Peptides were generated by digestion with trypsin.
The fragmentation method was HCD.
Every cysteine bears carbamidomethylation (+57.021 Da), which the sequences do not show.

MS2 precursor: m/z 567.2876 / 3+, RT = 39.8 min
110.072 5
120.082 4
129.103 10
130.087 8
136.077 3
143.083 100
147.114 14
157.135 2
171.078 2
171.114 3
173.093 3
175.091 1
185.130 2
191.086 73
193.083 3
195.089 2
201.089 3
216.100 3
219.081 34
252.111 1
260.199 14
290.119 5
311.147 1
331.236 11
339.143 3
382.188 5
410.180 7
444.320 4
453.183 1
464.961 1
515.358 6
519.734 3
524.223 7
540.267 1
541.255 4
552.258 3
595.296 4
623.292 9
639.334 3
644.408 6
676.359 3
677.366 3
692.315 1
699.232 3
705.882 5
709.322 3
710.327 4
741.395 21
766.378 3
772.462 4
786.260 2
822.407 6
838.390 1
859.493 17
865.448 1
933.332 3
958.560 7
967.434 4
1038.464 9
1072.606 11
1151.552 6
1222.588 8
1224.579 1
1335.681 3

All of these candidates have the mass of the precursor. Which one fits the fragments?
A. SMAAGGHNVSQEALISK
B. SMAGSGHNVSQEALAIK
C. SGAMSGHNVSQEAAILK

Choice B (SMAGSGHNVSQEALAIK). The counts of b and y ions that match are 5 for A, 15 for B and 11 for C.

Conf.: near certain, 99%
Explained peaks:
immonium H	110.072
y1-H2O	129.103
y1-NH3	130.087
y1	147.114
internal AL-CO	157.135
internal EA-CO	173.093
internal AL	185.130
a2	191.086
internal GH	195.089
internal EA	201.089
internal SQ	216.100
b2	219.081
internal HN	252.111
y2	260.199
b3	290.119
y3	331.236
internal GSGH	339.143
y4	444.320
y5	515.358
y6	644.408
y13²⁺	677.366
y14²⁺	705.882
y15²⁺	741.395
y7	772.462
y8	859.493
y9	958.560
y10	1072.606